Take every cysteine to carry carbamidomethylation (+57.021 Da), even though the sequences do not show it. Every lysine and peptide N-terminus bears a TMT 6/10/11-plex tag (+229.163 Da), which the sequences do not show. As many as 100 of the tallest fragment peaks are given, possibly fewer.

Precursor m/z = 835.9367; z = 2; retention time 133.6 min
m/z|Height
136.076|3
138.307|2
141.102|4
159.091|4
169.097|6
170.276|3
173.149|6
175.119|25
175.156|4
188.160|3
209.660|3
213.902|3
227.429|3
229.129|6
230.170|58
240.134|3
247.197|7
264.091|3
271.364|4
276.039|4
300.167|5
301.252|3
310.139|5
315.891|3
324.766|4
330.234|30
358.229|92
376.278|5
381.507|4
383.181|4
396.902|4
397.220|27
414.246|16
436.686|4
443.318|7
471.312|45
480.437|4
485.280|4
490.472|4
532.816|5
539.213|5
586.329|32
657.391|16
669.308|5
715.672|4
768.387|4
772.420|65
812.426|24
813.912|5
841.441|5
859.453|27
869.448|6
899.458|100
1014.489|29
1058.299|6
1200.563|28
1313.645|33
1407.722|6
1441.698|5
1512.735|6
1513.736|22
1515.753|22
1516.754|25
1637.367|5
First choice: QLWDSPETAPAAR, probability 99%
Formula: C71[13C]4H116N19[15N]O23 | Monoisotopic mass: 1669.8627 Da | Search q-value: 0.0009 | Protein match: FH1/FH2 domain-containing protein 1 (FHOD1, Q9Y613) | Protein positions: 482-494 | Neutral mass: 1669.859 Da
Fragment matches:
141.102	internal-AP-28
159.091	W immonium
169.097	internal-AP
175.119	y1
229.129	y2-17
230.170	whole tag
240.134	internal-APA
300.167	y3-17
330.234	a1
358.229	b1
397.220	y4-17
414.246	y4
443.318	a2
471.312	b2
485.280	y5
586.329	y6
657.391	b3
772.420	b4
812.426	y8
841.441	b5-18
859.453	b5
899.458	y9
1014.489	y10
1200.563	y11
1313.645	y12
1407.722	b11-18

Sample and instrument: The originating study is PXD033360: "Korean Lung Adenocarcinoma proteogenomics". The specimen is from Homo sapiens. The sample: material: lung tissue; clinical group: never-smoker lung adenocarcinoma without EGFR or ALK alteration; extract: tryptic peptides, high-pH reversed-phase fraction, global proteome; fraction: 12. Proteins were subjected to digestion with trypsin. Instrument and fragmentation method: Q Exactive, HCD.